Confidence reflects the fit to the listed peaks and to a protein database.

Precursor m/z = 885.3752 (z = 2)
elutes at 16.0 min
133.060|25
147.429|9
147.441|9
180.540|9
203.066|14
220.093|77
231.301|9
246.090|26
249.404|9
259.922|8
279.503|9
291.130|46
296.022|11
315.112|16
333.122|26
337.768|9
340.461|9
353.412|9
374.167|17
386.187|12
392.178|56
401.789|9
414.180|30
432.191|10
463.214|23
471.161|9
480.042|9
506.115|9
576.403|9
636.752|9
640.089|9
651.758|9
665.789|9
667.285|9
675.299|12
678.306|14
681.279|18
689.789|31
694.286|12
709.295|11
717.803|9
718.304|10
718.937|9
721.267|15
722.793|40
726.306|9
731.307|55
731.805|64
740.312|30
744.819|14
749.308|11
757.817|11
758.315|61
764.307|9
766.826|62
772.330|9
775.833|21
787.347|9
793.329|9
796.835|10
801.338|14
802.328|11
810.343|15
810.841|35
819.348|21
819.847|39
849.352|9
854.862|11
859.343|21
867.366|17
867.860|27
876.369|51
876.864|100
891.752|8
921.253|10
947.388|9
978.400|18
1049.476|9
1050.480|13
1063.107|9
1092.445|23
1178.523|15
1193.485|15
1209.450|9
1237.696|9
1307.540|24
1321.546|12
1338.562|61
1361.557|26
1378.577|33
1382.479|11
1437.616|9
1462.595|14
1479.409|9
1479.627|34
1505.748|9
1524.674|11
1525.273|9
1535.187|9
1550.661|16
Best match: MNSVC[Carbamidomethyl]EKENTNATASN - 99%
Mods: carbamidomethylation on C5; Monoisotopic mass: 1768.7356 Da; Matched intensity: 65%; Backbone bonds with an ion: 15 of 15; Observed mass: 1768.736 Da
Assigned peaks: 133.060: y1; 203.066: y2-NH3; 220.093: y2; 246.090: b2; 291.130: y3; 315.112: b3-H2O; 333.122: b3; 374.167: y4-H2O; 392.178: y4; 414.180: b4-H2O; 432.191: b4; 463.214: y5; 678.306: y7; 681.279: b12-NH3 2+; 689.789: b12 2+; 721.267: b6; 731.307: b13-H2O 2+; 731.805: b13-NH3 2+; 740.312: b13 2+; 766.826: b14-H2O 2+; 775.833: b14 2+; 810.343: b15-H2O 2+; 810.841: b15-NH3 2+; 819.348: b15 2+; 819.847: y15 2+; 849.352: b7; 876.369: prec-H2O 2+; 876.864: prec-NH3 2+; 978.400: b8; 1049.476: y10; 1092.445: b9; 1178.523: y11; 1193.485: b10; 1307.540: b11; 1321.546: y12-NH3; 1338.562: y12; 1361.557: b12-NH3; 1378.577: b12; 1437.616: y13; 1462.595: b13-NH3; 1479.627: b13; 1524.674: y14; 1550.661: b14

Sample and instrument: Experimental condition: run type: standard. The experiment used HCD for fragmentation. The sample consists of synthetic peptides.